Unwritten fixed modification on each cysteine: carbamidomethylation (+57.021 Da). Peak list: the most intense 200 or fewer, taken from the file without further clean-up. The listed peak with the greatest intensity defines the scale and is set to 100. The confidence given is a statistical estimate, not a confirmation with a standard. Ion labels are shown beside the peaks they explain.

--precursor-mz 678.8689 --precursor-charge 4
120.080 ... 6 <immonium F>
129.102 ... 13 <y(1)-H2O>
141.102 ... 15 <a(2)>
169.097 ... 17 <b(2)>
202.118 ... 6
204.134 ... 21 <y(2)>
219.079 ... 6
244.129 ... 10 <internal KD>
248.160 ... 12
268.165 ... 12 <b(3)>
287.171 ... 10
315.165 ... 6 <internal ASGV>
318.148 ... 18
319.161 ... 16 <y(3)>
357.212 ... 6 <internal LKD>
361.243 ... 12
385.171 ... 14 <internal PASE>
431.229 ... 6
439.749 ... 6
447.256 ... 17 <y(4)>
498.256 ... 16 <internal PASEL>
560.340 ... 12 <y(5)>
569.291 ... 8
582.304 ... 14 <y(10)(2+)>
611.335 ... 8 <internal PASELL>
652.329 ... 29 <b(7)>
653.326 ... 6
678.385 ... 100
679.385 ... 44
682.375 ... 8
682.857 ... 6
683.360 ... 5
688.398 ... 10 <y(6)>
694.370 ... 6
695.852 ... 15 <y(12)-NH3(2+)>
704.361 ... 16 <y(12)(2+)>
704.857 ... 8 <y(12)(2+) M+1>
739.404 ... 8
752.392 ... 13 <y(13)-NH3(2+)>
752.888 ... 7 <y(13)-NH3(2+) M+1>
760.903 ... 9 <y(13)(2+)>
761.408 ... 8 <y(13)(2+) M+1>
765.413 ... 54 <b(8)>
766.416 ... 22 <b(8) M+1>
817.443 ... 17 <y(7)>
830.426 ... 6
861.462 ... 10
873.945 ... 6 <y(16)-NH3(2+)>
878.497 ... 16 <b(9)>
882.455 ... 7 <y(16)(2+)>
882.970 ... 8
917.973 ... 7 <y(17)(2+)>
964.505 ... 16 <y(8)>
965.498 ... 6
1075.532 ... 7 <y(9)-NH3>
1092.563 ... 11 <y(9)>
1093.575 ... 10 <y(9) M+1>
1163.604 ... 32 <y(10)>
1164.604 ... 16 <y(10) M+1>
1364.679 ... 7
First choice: APVPASELLASGVLSR(+0.98)AQFEQLKDGK [0.75]; alternatively APVPASELLASGVLSRAQ(+0.98)FEQLKDGK [0.25]
These differ only in where the modification sits.
Protein match: Plectin (PLEC, Q15149); Precursor neutral mass: 2711.446 Da

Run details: The material is from Homo sapiens. Recorded for this sample: clinical group: histologically normal; time: adult; material: spinal cord; extract: basic reversed-phase peptide fractionation; method: basic reversed-phase fractionation, LTQ Orbitrap Elite; fraction: 21. Protein digestion was performed with trypsin. How were the ions fragmented? By HCD.